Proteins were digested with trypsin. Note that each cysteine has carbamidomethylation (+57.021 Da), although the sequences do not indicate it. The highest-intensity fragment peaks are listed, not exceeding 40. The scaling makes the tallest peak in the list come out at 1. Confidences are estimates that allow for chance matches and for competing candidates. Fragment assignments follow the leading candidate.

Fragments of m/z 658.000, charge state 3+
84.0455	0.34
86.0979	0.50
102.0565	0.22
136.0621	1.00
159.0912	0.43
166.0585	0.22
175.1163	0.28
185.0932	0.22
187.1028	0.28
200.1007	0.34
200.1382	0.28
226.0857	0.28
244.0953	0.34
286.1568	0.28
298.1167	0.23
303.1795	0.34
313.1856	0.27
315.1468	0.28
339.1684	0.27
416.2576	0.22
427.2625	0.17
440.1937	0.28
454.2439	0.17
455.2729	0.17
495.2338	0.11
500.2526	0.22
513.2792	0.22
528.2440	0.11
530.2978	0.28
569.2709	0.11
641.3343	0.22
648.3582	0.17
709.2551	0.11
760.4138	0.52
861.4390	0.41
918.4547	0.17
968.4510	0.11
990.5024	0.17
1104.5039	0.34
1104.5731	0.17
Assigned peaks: y1 at 175.1163, y3 at 303.1795, y4 at 416.2576, y5 at 530.2978, y7 at 760.4138, y8 at 861.4390, y9 at 990.5024, y10 at 1104.5039, b3 at 313.1856, b5 at 455.2729, b6 at 641.3343, y3-NH3 at 286.1568, y5-NH3 at 513.2792, a5 at 427.2625, int. AQ at 200.1007, int. NE-H2O at 226.0857, int. NE at 244.0953, int. WQ at 315.1468, imm E-H2O at 84.0455, imm L/I at 86.0979, imm E at 102.0565, imm W at 159.0912
Proposed peptide: IAQAAWQVNETTENIGAR
Probability: 99%
Lower-ranked matches: none close
Molecular formula: C84H134N26O29
Bonds covered: 11 of 17
Precursor neutral mass: 1970.978 Da
Residues the ladder does not order: I1-Q3, Q7-V8, T12-E13, G16-A17